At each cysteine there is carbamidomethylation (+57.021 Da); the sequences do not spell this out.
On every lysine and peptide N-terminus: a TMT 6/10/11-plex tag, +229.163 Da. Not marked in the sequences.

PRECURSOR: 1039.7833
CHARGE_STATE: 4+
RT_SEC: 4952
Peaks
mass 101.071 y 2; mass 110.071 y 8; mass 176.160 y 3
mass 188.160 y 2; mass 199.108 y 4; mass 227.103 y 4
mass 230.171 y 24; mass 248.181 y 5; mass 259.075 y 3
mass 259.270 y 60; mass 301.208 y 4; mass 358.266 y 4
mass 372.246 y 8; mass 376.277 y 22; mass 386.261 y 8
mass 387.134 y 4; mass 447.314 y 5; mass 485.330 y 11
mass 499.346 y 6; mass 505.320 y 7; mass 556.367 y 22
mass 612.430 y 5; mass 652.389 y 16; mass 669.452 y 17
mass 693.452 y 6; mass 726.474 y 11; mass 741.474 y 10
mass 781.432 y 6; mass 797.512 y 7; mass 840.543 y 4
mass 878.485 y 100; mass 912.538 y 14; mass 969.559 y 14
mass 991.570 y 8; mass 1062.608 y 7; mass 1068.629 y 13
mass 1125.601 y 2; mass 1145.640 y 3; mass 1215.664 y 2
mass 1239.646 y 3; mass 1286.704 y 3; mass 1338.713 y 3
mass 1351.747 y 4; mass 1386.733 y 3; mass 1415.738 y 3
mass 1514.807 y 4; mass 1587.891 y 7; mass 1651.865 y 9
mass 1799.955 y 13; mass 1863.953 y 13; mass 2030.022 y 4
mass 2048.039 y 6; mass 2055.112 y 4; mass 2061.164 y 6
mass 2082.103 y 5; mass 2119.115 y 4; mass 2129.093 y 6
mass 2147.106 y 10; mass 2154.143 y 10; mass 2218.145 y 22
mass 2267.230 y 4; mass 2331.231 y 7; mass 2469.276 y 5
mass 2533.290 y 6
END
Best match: AALAIGADGVM(ox)AEVHPDPSVALSDSAQQM(ox)AIPEFEK, 0.99
Formula: C175[13C]8H293N43[15N]2O60S2
Intensity explained: 75%
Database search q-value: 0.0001
From protein: Protein AroA(G) (aroA, P39912)
Location: 310-345
Taxon: Bacillus subtilis
Precursor neutral mass: 4155.104 Da
Stretches of unproven order: P16-D17, P18-S19, S23-D24, S25-M29
Peaks accounted for:
y1 +K 376.277
y2 +E 505.320
y3 +F 652.389
y4 +E 781.432
y5 +P 878.485
y6 +I 991.570
y7 +A 1062.608
b1 +A 301.208
b2 +A 372.246
b3 +L 485.330
b4 +A 556.367
b5 +I 669.452
b6 +G 726.474
b7 +A 797.512
b8 +D 912.538
b9 +G 969.559
b10 +V 1068.629
b11 +M(ox) 1215.664
b12 +A 1286.704
b13 +E 1415.738
b14 +V 1514.807
b15 +H 1651.865
b17 +PD 1863.953
b19 +PS 2048.039
b20 +V 2147.106
b21 +A 2218.145
b22 +L 2331.231
b24 +SD 2533.290
y1-H2O 358.266
y8-CH4SO 1145.640
b13-CH4SO 1351.747
b17-CH4SO 1799.955
b19-H2O 2030.022
b20-H2O 2129.093
b21-CH4SO 2154.143
b22-CH4SO 2267.230
b24-CH4SO 2469.276
a20 2119.115
internal PE-CO 199.108
internal PE 227.103
immonium Q 101.071
immonium H 110.071
cleaved tag 230.171

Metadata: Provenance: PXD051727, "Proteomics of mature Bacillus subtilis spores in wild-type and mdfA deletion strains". The sample was taken from Bacillus subtilis PY79. Digested with trypsin. Measurements were performed with Orbitrap Fusion as the instrument.